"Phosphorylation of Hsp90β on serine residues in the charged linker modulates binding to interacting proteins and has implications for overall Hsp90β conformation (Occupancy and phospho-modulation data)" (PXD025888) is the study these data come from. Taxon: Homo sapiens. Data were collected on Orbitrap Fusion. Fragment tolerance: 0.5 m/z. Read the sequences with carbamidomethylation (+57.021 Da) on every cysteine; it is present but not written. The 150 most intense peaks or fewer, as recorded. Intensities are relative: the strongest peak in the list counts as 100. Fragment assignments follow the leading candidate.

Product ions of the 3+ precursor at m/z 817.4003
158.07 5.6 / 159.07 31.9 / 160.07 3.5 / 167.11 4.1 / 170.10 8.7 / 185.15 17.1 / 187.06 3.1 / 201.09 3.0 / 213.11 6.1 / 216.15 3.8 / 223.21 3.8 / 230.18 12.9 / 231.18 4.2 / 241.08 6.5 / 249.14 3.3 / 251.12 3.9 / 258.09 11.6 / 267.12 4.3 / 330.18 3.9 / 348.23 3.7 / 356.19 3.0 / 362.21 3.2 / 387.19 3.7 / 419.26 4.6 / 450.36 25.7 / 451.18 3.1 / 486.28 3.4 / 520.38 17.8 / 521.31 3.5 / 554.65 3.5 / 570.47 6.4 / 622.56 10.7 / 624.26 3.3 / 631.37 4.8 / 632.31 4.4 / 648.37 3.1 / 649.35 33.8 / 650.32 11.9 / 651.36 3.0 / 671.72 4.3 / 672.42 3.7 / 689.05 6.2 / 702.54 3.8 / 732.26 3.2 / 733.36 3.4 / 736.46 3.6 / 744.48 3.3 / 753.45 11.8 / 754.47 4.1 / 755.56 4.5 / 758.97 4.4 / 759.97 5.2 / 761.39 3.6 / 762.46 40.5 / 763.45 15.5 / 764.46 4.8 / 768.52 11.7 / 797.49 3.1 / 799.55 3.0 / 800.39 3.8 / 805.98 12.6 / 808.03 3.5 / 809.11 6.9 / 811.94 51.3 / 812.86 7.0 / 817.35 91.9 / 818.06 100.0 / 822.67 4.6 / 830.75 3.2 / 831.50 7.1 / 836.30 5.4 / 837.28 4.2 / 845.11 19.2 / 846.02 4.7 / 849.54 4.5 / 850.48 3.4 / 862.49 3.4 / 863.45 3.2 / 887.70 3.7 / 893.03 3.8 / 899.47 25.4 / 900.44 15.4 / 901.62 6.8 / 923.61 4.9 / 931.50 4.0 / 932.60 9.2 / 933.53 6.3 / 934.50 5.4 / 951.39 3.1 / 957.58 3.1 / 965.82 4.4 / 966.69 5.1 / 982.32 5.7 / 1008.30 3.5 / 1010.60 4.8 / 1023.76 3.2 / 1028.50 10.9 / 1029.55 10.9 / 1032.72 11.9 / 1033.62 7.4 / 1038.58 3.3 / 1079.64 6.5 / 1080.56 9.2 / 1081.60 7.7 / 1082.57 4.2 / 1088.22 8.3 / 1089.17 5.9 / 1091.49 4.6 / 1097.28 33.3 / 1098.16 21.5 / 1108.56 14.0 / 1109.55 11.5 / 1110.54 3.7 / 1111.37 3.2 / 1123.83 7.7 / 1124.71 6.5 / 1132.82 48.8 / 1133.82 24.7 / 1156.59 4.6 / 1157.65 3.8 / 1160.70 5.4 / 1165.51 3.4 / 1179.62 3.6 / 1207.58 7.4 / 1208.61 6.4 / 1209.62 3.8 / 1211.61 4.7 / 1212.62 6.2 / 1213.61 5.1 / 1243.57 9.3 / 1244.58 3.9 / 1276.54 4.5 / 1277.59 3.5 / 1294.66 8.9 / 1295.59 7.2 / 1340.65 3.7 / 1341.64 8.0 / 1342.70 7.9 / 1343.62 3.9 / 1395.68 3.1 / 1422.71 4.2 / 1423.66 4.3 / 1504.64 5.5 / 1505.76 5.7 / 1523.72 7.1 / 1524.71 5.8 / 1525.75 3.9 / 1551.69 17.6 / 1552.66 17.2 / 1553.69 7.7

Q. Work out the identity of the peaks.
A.
| m/z | ion |
|---|---|
| 185.15 | y1 |
| 348.23 | y2 |
| 419.26 | y3 |
| 520.38 | y4 |
| 649.35 | y5 |
| 762.46 | y6 |
| 899.47 | y7 |
| 450.36 | y7++ |
| 1028.50 | y8 |
| 1156.59 | y9 |
| 1243.57 | y10 |
| 622.56 | y10++ |
| 849.54 | y14++ |
| 932.60 | y15++ |
| 982.32 | y16++ |
| 1032.72 | y17++ |
| 689.05 | y17+++ |
| 1097.28 | y18++ |
| 1132.82 | y19++ |
| 258.09 | b2 |
| 387.19 | b3 |
| 753.45 | b6 |
| 1108.56 | b9 |
| 1207.58 | b10 |
| 1294.66 | b11 |
| 1422.71 | b12 |
| 1551.69 | b13 |
| 845.11 | b14++ |
| 167.11 | y1-H2O |
| 330.18 | y2-H2O |
| 631.37 | y5-H2O |
| 744.48 | y6-H2O |
| 1091.49 | b9-NH3 |
| 230.18 | a2 |
| 1080.56 | a9 |
| 159.07 | imm. W |
| 521.31 | y4 isotope |
| 650.32 | y5 isotope |
| 754.47 | b6 isotope |
| 763.45 | y6 isotope |
| 900.44 | y7 isotope |
| 1109.55 | b9 isotope |
| 1157.65 | y9 isotope |
| 1208.61 | b10 isotope |
| 1244.58 | y10 isotope |
| 1295.59 | b11 isotope |
| 1423.66 | b12 isotope |
| 1552.66 | b13 isotope |

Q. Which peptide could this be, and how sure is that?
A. WAETVR[+10.0083]PEEVSQEHIETAYR[+10.0083]
Conf.: very strong, 99%
Could also be: nothing close

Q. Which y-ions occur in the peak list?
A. y1, y2, y3, y4, y5, y6, y7, y8, y9, y10, y14, y15, y16, y17, y18 and y19.

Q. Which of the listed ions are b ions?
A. b2, b3, b6, b9, b10, b11, b12, b13 and b14.

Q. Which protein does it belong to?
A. Ubiquitin carboxyl-terminal hydrolase 48 (USP48, Q86UV5), residues 14 to 33.

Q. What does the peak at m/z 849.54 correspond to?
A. At m/z 849.54: y14++, corresponding to the last 14 residues (PEEVSQEHIETAYR), charge 2+.